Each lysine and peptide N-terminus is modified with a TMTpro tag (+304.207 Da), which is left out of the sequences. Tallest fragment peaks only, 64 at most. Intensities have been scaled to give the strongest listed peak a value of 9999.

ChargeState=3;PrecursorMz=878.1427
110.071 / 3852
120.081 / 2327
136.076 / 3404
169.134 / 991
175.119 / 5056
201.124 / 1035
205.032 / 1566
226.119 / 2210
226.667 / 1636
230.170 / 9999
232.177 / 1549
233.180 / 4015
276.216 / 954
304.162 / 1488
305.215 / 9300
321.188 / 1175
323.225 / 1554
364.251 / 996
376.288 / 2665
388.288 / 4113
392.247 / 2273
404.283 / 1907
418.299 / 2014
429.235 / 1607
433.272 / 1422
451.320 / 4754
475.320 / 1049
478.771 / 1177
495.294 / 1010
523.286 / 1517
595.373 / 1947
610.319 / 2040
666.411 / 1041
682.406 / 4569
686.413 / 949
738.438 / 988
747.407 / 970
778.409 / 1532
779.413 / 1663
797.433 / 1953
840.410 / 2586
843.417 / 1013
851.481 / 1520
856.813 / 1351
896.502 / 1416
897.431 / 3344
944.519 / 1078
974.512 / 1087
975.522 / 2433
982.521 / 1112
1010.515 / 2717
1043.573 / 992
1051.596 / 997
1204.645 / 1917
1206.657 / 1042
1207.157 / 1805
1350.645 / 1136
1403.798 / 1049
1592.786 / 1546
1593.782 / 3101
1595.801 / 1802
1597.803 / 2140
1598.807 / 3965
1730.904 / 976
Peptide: SMSTEGLM[Oxidation]KFVDSKSG, 99%
Mods: oxidation on M8
Elemental formula: C95[13C]21H193N21[15N]6O36S2
Calculated mass: 2631.4070 Da
Precursor mass error: -0.3 ppm
Share of listed intensity explained: 31%
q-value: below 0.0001
Interpreted peaks:
- 305.215: cleaved tag
- 682.406: y4
- 897.431: b6
- 1010.515: b7
- 840.410: b5
- 120.081: F immonium
- 392.247: b1
- 610.319: b3
- 797.433: y5
- 595.373: y3
- 523.286: b2
- 896.502: y6
- 856.813: precursor-64^3+
- 982.521: a7
- 495.294: a2
- 364.251: a1
- 1043.573: y7
- 738.438: y8^2+

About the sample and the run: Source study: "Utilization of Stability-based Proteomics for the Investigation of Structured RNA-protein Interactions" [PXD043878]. The sample was obtained from Homo sapiens. Conditions of this sample: strain: LNCaP; material: nuclear lysate. The peptides result from digestion with trypsin. Mass spectrometer: Orbitrap Exploris 480. Fragmentation method: HCD.